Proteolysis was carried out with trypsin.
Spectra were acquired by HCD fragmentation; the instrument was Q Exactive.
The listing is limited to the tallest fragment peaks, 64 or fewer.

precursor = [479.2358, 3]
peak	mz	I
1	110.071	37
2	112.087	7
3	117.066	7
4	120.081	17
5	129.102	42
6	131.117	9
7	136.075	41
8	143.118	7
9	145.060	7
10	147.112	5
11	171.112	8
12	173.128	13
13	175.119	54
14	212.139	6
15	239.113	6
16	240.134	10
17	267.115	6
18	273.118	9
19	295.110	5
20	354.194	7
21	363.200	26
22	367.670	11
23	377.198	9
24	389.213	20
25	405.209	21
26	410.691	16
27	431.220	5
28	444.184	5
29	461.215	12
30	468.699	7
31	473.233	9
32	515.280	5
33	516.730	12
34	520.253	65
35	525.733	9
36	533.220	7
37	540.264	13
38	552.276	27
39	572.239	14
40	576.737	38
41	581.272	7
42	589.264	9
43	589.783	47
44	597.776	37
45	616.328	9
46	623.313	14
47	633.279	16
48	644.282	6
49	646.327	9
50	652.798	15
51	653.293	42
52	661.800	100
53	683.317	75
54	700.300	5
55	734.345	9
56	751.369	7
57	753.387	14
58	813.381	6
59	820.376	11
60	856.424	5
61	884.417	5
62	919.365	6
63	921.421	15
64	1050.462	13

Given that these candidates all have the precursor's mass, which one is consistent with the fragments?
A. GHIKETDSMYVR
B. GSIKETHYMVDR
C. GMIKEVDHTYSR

Result: B, GSIKETHYMVDR. Count the b and y ions that match: 1 for A, 17 for B and 1 for C.

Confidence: 99%
Peak assignments:
- H immonium, 110.07
- R-NH3 immonium, 112.09
- a2, 117.07
- Y immonium, 136.08
- b2, 145.06
- y1, 175.12
- int TH, 239.11
- b3-H2O, 240.13
- int YM-CO, 267.12
- y2-NH3, 273.12
- int YM, 295.11
- b7²⁺, 377.20
- y3, 389.21
- y6²⁺, 410.69
- y10³⁺, 431.22
- y7²⁺, 461.22
- parent-H2O³⁺, 473.23
- b5, 515.28
- y8-H2O²⁺, 516.73
- y4, 520.25
- y8²⁺, 525.73
- y9-NH3²⁺, 581.27
- y9²⁺, 589.78
- b6, 616.33
- y10²⁺, 646.33
- y5, 683.32
- b7, 753.39
- y6, 820.38
- y7, 921.42
- y8, 1050.46